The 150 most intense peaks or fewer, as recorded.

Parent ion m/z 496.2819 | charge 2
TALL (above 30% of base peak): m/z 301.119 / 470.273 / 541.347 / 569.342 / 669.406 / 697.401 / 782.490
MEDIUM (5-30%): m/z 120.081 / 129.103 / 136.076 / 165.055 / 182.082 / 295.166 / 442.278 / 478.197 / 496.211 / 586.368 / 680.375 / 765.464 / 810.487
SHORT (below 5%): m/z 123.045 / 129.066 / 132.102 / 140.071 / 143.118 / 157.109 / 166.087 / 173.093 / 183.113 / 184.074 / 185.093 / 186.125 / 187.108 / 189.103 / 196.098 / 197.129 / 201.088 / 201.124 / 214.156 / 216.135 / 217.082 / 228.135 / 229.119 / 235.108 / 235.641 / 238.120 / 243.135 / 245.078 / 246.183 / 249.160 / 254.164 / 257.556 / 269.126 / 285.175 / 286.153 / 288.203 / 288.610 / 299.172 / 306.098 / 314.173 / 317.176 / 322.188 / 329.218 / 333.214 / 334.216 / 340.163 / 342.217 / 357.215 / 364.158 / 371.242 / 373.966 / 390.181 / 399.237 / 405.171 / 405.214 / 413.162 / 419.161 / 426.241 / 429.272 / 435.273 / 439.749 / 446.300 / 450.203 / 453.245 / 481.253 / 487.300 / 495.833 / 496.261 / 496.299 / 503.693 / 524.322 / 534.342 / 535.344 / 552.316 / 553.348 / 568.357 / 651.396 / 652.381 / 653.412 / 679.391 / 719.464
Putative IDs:
1. RELAVQIY	secure
Modified residues: none
Elemental formula: C45H74N12O13
Theoretical neutral mass: 990.5498 Da
Precursor mass error: -0.6 ppm
Share of listed intensity explained: 64%
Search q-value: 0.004
Observed mass: 990.549 Da
Matched peaks: 136.08 imm(Y), 182.08 y1, 228.14 int VQ, 235.64 b4²⁺, 243.14 int EL, 269.13 b2-NH3, 285.18 b5²⁺, 286.15 b2, 295.17 y2, 299.17 int AVQ, 314.17 int ELA, 371.24 a3, 399.24 b3, 405.21 y3-H2O, 442.28 a4, 453.25 b4-NH3, 470.27 b4, 541.35 a5, 552.32 b5-NH3, 569.34 b5, 669.41 a6, 679.39 b6-H2O, 680.38 b6-NH3, 697.40 b6, 782.49 a7, 810.49 b7

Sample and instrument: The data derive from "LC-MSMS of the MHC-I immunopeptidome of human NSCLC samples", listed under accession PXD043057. The sample comes from Homo sapiens. Sample conditions: material: lung tumor tissue; clinical group: non-small cell lung carcinoma; extract: MHC class I immunoprecipitation (W6/32), eluted peptides. No protease was used to prepare these peptides. Measurements were performed with orbitrap as the instrument.